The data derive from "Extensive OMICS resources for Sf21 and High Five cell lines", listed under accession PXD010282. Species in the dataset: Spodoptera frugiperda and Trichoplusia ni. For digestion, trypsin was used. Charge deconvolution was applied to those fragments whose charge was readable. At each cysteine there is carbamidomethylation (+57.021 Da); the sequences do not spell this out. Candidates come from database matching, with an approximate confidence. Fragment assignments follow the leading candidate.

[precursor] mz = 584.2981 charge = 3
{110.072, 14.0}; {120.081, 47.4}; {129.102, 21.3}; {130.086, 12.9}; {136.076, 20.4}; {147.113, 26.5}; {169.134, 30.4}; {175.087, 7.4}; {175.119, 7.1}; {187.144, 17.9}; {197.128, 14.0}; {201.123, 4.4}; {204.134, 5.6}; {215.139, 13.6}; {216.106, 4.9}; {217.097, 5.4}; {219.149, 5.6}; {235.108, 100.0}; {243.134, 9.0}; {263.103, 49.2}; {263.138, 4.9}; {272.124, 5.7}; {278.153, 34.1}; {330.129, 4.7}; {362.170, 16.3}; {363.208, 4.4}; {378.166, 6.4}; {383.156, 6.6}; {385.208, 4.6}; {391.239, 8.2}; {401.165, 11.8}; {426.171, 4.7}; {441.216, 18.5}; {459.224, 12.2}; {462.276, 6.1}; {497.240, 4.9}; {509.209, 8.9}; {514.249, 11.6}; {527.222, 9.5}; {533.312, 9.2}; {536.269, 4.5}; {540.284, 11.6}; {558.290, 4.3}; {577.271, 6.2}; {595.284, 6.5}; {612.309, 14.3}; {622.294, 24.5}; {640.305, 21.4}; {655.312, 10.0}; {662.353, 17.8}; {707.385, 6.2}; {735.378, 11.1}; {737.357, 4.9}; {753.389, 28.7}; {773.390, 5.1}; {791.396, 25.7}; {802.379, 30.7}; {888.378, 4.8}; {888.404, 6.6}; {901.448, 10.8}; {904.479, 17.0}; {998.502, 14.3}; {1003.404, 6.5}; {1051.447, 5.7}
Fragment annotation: 110.072 imm. H, 120.081 imm. F, 129.102 y1-H2O, 130.086 y1-NH3, 136.076 imm. Y, 147.113 y1, 278.153 y2, 362.170 int(VFD), 378.166 int(DVY), 426.171 b5, 441.216 y3, 459.224 int(PVFD), 509.209 b6-H2O, 527.222 b6, 540.284 y4, 558.290 int(PVFDV), 612.309 a7, 622.294 b7-H2O, 640.305 b7, 655.312 y5, 735.378 b8-H2O, 753.389 b8, 802.379 y6, 901.448 y7, 998.502 y8
First choice: SGSGHTLLPVFDVYMK [near certain]
Precursor mass error: -2.0 ppm | Intensity explained: 48% | Backbone bonds with an ion: 11 of 15 | Stretches of unproven order: S1-H5